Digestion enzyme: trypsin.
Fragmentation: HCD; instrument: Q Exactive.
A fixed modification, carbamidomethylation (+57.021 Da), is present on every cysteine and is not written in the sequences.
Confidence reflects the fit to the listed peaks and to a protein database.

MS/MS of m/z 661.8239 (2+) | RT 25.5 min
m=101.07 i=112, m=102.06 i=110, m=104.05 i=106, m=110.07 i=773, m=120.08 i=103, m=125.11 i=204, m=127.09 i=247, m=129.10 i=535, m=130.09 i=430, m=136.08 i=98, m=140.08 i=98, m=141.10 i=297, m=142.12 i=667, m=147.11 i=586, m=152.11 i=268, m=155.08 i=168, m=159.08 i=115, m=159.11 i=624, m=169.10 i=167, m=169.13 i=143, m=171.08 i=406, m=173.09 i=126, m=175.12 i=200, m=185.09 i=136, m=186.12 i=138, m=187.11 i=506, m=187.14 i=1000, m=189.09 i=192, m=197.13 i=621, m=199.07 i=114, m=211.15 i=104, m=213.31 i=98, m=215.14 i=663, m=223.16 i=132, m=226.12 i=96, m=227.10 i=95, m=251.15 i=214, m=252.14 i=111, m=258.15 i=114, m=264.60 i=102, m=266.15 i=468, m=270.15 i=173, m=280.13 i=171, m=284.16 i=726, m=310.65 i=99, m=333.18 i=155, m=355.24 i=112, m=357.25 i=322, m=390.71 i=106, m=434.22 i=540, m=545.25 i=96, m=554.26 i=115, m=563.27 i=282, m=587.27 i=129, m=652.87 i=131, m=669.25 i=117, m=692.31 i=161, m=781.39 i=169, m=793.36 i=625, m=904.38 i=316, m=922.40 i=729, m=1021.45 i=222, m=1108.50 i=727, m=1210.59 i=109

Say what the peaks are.
147.11 = y1; 333.18 = y3; 434.22 = y4; 563.27 = y5; 692.31 = y6; 793.36 = y7; 922.40 = y8; 1021.45 = y9; 1108.50 = y10; 215.14 = b2; 129.10 = y1-18; 130.09 = y1-17; 258.15 = y2-18; 545.25 = y5-18; 904.38 = y8-18; 197.13 = b2-18; 284.16 = b3-18; 187.14 = a2; 159.08 = int TG; 159.11 = int SV-28; 169.10 = int SV-18; 171.08 = int TS-18; 187.11 = int SV; 189.09 = int TS; 102.06 = E immonium

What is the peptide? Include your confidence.
LTSVETEETGEK
Confidence: very high, 99%
Competing matches: -

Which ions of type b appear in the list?
b2.

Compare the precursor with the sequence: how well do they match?
The theoretical m/z is 661.8197, which gives an error of +6.3 ppm.